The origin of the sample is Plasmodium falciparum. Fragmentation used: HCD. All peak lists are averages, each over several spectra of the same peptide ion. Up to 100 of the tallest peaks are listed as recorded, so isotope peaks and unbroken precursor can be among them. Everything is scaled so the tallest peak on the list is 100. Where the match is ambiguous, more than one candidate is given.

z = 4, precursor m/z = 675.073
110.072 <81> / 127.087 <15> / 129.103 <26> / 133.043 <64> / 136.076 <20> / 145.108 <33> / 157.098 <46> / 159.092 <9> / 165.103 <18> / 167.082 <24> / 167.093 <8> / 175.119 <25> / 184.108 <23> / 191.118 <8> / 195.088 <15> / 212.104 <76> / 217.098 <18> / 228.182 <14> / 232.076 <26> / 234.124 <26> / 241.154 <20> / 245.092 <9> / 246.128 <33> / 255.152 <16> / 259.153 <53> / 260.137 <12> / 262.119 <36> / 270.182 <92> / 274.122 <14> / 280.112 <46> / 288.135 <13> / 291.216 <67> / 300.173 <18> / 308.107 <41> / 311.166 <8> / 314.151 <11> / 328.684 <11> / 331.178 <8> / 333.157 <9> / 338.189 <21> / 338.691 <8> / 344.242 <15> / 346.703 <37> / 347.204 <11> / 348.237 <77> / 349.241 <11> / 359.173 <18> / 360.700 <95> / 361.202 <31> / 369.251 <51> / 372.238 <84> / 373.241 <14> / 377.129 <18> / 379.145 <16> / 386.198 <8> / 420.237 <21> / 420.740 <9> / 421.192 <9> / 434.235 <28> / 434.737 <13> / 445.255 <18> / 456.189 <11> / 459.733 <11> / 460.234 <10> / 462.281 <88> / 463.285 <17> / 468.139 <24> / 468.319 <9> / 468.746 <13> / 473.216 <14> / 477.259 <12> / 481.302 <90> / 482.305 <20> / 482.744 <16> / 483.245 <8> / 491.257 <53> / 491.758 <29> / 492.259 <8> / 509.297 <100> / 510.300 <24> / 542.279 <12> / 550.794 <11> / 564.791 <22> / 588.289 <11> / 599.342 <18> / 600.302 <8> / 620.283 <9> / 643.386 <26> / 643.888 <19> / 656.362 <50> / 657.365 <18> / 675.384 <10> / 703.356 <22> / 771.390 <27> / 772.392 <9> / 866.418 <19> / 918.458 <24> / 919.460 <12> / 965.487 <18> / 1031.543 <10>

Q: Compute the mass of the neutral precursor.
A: A neutral mass of 2696.263 Da follows from (m/z − 1.00728) × 4.

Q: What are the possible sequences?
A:
1. [+144.1021]-NLHPNFNFAC[+57.0215]FC[+57.0215]LFDGHNGK[+144.1021], near certain, 99%

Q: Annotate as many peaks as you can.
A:
m/z 291.216: y(1)+
m/z 348.237: y(2)+
m/z 462.281: y(3)+
m/z 599.342: y(4)+
m/z 300.173: y(4)++
m/z 656.362: y(5)+
m/z 328.684: y(5)++
m/z 771.390: y(6)+
m/z 386.198: y(6)++
m/z 918.458: y(7)+
m/z 459.733: y(7)++
m/z 1031.543: y(8)+
m/z 259.153: b(1)+
m/z 372.238: b(2)+
m/z 509.297: b(3)+
m/z 255.152: b(3)++
m/z 360.700: b(5)++
m/z 434.235: b(6)++
m/z 491.257: b(7)++
m/z 564.791: b(8)++
m/z 445.255: y(3)-NH3+
m/z 482.744: b(7)-NH3++
m/z 344.242: a(2)+
m/z 481.302: a(3)+
m/z 167.093: int(GH-CO)
m/z 184.108: int(PN-CO)
m/z 195.088: int(GH)
m/z 212.104: int(PN)
m/z 232.076: int(AC[+57.0215])
m/z 234.124: int(NF-CO)
m/z 246.128: int(C[+57.0215]L-CO)
m/z 262.119: int(NF)
m/z 274.122: int(C[+57.0215]L)
m/z 280.112: int(C[+57.0215]F-CO)
m/z 308.107: int(C[+57.0215]F)
m/z 333.157: int(NFA)
m/z 359.173: int(PNF)
m/z 379.145: int(FAC[+57.0215])
m/z 421.192: int(FC[+57.0215]L)
m/z 468.139: int(C[+57.0215]FC[+57.0215])
m/z 473.216: int(PNFN)
m/z 620.283: int(PNFNF)
m/z 110.072: Imm-H
m/z 133.043: Imm-C(cam)
m/z 145.108: intact tag
m/z 349.241: y(2)+ isotope
m/z 361.202: b(5)++ isotope
m/z 373.241: b(2)+ isotope
m/z 434.737: b(6)++ isotope
m/z 460.234: y(7)++ isotope
m/z 463.285: y(3)+ isotope
m/z 482.305: a(3)+ isotope
m/z 483.245: b(7)-NH3++ isotope
m/z 491.758: b(7)++ isotope
m/z 492.259: b(7)++ 2nd isotope
m/z 510.300: b(3)+ isotope
m/z 657.365: y(5)+ isotope
m/z 772.392: y(6)+ isotope
m/z 919.460: y(7)+ isotope

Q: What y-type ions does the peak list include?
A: y1, y2, y3, y4, y5, y6, y7 and y8.

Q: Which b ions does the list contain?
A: b1, b2, b3, b5, b6, b7 and b8.